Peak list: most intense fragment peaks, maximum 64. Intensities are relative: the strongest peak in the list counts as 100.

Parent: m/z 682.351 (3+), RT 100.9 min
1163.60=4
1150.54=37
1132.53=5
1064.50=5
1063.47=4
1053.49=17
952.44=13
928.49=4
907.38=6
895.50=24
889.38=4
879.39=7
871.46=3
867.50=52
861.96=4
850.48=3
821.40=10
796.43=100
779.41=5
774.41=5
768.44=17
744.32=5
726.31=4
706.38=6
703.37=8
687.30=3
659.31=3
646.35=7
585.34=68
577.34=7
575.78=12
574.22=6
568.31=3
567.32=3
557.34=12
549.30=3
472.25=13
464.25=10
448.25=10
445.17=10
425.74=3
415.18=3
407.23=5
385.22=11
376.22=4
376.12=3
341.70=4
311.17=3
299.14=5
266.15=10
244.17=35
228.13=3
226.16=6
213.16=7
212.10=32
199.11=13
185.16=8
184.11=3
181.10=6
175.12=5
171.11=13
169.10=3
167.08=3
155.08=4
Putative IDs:
1. RIDSLPNVPTMDELGYPK: 99%
Modifications: none | Chemical formula: C90H145N23O29S | Monoisotopic mass: 2044.0299 Da | Backbone bonds with an ion: 14 of 17 | Organism: Cupriavidus metallidurans | Neutral mass: 2044.031 Da
Peak assignments:
171.11  int. LG
181.10  int. PT-H2O
184.11  b3-H2O++
199.11  int. PT
212.10  int. PN
226.16  y2-H2O
244.17  y2
311.17  int. PNV
341.70  b6++
376.12  int. MDE
385.22  b3
407.23  y3
415.18  int. DELG
445.17  int. PTMD
448.25  b8++
464.25  y4
472.25  b4
557.34  a5
568.31  b5-NH3
574.22  int. PTMDE
575.78  y10++
577.34  y5
585.34  b5
687.30  int. PTMDEL
706.38  y6
768.44  a7
779.41  b7-NH3
796.43  b7
821.40  y7
867.50  a8
895.50  b8
952.44  y8
1053.49  y9
1132.53  y10-H2O
1150.54  y10

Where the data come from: The analysed material came from Cupriavidus metallidurans CH34. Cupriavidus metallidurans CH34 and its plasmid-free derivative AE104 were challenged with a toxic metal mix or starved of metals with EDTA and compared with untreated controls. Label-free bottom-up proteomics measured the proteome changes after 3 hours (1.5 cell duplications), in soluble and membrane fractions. Sample conditions: medium: Tris-buffered mineral salt medium with sodium gluconate. Peptides were produced with trypsin as the protease. Instrument: Orbitrap Exploris 480 (fragmentation by HCD).